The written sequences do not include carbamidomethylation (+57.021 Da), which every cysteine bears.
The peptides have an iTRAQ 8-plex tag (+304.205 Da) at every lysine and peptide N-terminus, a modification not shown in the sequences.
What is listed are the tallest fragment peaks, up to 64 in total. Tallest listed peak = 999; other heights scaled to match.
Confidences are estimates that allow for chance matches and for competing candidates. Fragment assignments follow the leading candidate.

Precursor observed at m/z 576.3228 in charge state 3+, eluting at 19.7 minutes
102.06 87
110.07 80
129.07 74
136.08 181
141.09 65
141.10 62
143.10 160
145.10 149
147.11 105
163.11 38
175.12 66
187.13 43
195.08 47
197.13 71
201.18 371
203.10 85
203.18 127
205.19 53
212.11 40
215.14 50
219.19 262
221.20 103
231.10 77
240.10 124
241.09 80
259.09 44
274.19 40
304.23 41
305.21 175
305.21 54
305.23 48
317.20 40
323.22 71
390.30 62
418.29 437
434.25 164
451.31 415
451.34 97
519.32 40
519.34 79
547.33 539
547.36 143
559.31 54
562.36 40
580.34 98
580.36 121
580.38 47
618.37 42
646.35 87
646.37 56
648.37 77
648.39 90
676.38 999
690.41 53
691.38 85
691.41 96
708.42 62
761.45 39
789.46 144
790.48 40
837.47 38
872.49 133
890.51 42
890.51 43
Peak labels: 102.06 -> imm E | 203.10 -> internal TE-28 | 215.14 -> internal IT | 231.10 -> internal TE | 259.09 -> internal EE | 305.21 -> intact tag | 390.30 -> a1 | 418.29 -> b1 | 451.31 -> y1 | 519.34 -> a2 | 547.33 -> b2 | 562.36 -> y2-18 | 580.36 -> y2 | 648.39 -> a3 | 676.38 -> b3 | 690.41 -> y3-18 | 691.38 -> y3-17 | 708.42 -> y3 | 789.46 -> b4 | 837.47 -> y4 | 872.49 -> b5-18 | 890.51 -> b5
Match: LEEITEQEK
Assignment confidence: 99%
Elemental formula: C61[13C]14H127N17[15N]2O26; Calculated monoisotopic mass: 1725.9610 Da; Precursor error: -8.3 ppm; Cleavages seen: 8 of 8; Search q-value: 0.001; Neutral mass: 1725.947 Da; Order taken from the database: none

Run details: The sample originates from Arachis hypogaea. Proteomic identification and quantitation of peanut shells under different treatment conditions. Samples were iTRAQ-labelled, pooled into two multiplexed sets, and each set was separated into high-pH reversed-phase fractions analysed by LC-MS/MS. The digesting enzyme was trypsin. The spectra were recorded on TripleTOF 5600.